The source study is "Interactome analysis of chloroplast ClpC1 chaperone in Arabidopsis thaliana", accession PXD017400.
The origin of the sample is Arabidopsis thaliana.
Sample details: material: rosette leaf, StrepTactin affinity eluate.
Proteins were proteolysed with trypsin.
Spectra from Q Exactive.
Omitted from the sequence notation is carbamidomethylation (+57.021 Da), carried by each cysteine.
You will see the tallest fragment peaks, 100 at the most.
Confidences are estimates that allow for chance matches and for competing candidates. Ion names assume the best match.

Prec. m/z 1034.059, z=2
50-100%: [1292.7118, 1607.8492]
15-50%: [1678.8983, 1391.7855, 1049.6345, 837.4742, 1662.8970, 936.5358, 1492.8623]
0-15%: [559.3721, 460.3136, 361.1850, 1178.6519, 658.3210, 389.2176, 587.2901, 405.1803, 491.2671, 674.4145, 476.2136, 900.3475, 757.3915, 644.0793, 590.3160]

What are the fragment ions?
361.1850 = int AAFA, 389.2176 = b4, 405.1803 = int AFAD, 460.3136 = y4, 559.3721 = y5, 658.3210 = b7-H2O, 674.4145 = y6, 757.3915 = b8-H2O, 837.4742 = y7, 936.5358 = y8, 1049.6345 = y9, 1178.6519 = y10, 1292.7118 = y11, 1391.7855 = y12, 1607.8492 = y14, 1678.8983 = y15

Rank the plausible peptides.
VAAFADTVNELVYDVLISK
Estimated probability: 99%
Other contenders: -

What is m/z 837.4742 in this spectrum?
m/z 837.4742 corresponds to y7, i.e. the last 7 residues (YDVLISK), charge 1+.

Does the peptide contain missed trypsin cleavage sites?
Zero.